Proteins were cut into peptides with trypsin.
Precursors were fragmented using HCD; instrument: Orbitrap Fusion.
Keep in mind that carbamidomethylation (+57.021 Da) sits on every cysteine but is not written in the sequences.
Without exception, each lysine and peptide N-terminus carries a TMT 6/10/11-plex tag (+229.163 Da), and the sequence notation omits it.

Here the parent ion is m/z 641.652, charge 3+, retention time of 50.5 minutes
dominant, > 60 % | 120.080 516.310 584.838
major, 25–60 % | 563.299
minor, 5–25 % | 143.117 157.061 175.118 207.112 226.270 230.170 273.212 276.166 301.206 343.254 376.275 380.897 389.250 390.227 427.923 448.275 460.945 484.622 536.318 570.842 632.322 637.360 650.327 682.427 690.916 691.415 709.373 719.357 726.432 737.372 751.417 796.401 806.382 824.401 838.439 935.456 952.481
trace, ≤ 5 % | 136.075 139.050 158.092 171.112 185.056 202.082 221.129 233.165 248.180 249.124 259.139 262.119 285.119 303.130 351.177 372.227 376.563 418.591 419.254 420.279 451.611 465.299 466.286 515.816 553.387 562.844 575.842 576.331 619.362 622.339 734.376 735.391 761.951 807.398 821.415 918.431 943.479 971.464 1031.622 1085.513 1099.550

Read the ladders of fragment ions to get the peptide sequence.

The neutral mass of the precursor (m/z 641.652, 3+) is 1921.934 Da.

The y-ion series, read from the C-terminus, with a start of 19.018 (water plus a proton):
y1 175.118: +156.100 = R
y2 276.166: +101.048 = T
y3 389.250: +113.084 = L/I
y4 536.318: +147.068 = F
y5 637.360: +101.042 = T
y7 838.439: +201.079 = possibly N + S (order not shown)
y8 952.481: +114.042 = N
y9 1099.550: +147.069 = F
Delta mass, final y ion to intact peptide (MH+): 823.39 = a gap, left open

b ions read from the N-terminal end; the starting point is a proton (1.007):
b1 301.206: +300.199 = A with the terminal +229.16
b2 448.275: +147.069 = F
b3 563.299: +115.024 = a mass that would fit D
b4 650.327: +87.028 = S
b5 737.372: +87.045 = S
b6 824.401: +87.029 = S
b7 971.464: +147.063 = F
b8 1085.513: +114.049 = N

These steps get as far as AF{115.024}SSSFN{201.079}TFLTR, leaving the gaps open. I and L are not distinguished.

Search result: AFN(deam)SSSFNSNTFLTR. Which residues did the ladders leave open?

115.024: N(deam), 115.027 by calculation
201.079: SN, 201.075 by calculation
Peptide mass: 1921.937 Da (calculated).

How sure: 0.99
Ion assignments: imm. F = 120.080; y1-NH3 = 158.092; y1 = 175.118; internal NS = 202.082; internal TF-CO = 221.129; whole tag = 230.170; internal TF = 249.124; y2-NH3 = 259.139; internal FN = 262.119; a1 = 273.212; y2 = 276.166; internal SNT-H2O = 285.119; b1 = 301.206; internal SNT = 303.130; y3-NH3 = 372.227; y3 = 389.250; a2 = 420.279; b2 = 448.275; y4 = 536.318; b3 = 563.299; y5-H2O = 619.362; a4 = 622.339; b4-H2O = 632.322; y5 = 637.360; b4 = 650.327; a5 = 709.373; b5-H2O = 719.357; y6-NH3 = 734.376; b5 = 737.372; a6 = 796.401; b6-H2O = 806.382; y7-NH3 = 821.415; b6 = 824.401; y7 = 838.439; y8-NH3 = 935.456; y8 = 952.481; b7 = 971.464; b8 = 1085.513; y9 = 1099.550